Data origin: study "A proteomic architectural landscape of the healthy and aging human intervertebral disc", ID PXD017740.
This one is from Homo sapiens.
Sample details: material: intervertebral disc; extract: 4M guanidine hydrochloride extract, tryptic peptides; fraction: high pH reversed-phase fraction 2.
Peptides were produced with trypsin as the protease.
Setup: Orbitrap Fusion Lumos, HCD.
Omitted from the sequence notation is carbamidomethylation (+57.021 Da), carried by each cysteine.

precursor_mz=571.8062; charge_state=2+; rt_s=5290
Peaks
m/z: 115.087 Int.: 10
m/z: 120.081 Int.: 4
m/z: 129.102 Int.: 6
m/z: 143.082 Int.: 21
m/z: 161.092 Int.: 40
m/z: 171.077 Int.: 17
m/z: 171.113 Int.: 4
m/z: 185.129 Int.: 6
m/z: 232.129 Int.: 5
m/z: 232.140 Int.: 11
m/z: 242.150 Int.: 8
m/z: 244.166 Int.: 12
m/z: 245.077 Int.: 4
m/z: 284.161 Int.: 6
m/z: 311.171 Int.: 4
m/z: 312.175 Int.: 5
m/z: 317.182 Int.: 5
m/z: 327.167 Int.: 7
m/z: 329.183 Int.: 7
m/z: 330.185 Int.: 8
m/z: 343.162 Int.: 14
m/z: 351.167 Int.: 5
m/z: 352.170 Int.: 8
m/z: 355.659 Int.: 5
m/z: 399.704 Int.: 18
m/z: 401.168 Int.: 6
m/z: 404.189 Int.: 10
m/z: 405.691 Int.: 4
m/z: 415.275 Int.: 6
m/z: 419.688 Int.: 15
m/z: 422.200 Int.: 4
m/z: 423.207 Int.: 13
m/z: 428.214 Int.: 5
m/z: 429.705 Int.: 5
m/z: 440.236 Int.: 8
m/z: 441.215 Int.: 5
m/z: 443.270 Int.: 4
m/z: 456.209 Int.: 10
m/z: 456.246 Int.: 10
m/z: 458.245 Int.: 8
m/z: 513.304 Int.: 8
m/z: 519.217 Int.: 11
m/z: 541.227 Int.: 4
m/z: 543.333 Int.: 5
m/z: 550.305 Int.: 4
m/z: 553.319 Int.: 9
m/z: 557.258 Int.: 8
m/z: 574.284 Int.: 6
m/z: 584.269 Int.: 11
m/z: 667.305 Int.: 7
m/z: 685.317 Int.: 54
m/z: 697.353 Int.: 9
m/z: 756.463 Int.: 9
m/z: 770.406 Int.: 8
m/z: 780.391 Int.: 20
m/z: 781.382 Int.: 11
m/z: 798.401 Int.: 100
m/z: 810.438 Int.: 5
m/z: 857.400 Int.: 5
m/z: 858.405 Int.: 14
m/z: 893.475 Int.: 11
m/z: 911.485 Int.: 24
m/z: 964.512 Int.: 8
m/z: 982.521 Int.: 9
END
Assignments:
y2 +AA	161.092
y3 +A	232.129
b4	428.214
b5 +E	557.258
b6 +Q	685.317
b7 +L	798.401
b8 +L	911.485
b9 +A	982.521
y2-H2O	143.082
b6-H2O	667.305
b7-H2O	780.391
b7-NH3	781.382
b8-H2O	893.475
b9-H2O	964.512
a2	171.113
a7	770.406
internal LA	185.129
internal QL	242.150
internal PTQ	327.167
internal PTQE	456.209
internal PTQEQ	584.269
internal PTQEQL	697.353
Peptide candidates:
#1 TPTQEQLLAAA (0.98)
PTMs: none
Mass error: -0.0 ppm
Explained intensity: 54%
Backbone bonds with an ion: 6 of 10
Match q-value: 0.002
Protein: Adipocyte enhancer-binding protein 1 (AEBP1, Q8IUX7)
Position in protein: 778-788
Species: Homo sapiens
Observed mass: 1141.598 Da
Specificity: one end was not made by the enzyme
Order taken from the database: T1-Q4